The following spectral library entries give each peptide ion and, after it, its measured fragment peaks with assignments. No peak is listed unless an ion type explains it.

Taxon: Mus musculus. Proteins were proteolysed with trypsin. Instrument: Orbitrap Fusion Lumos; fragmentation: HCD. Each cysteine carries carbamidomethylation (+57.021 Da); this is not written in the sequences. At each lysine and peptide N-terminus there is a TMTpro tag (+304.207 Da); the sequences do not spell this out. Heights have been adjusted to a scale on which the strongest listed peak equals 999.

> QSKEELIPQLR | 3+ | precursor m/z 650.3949
175.119|850 = y1
305.214|411 = whole tag
433.273|234 = b1
496.288|345 = y4-NH3
513.314|999 = y4
605.851|254 = b5^2
662.392|656 = b6^2
718.935|805 = b7^2
739.486|293 = y6
758.955|247 = y10^2
Confidence: 99%

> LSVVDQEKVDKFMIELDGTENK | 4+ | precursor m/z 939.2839
305.215|689 = whole tag
390.306|204 = a1
418.300|586 = b1
451.321|976 = y1
505.333|317 = b2
565.364|587 = y2
604.402|272 = b3
694.407|325 = y3
703.469|267 = b4
754.453|214 = b8^2
795.456|180 = y4
811.475|266 = b13^3
818.496|647 = b5
852.477|999 = y5
861.502|231 = b10^2
967.505|505 = y6
1075.593|188 = b7
1080.586|310 = y7
1209.636|263 = y8
1322.719|203 = y9
Confidence: 99%

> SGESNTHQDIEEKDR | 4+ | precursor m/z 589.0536
110.071|931 = imm(H)
175.119|945 = y1
305.216|369 = whole tag
578.314|528 = b3
584.554|483 = precursor-H2O^4
584.797|765 = precursor-NH3^4
585.052|534 = precursor-NH3^4 isotope
604.825|663 = y7^2
630.796|418 = b9^2
660.347|472 = y8-NH3^2
665.345|384 = b4
668.855|999 = y8^2
737.388|498 = y9^2
779.393|412 = b5
880.434|734 = b6
Confidence: 99%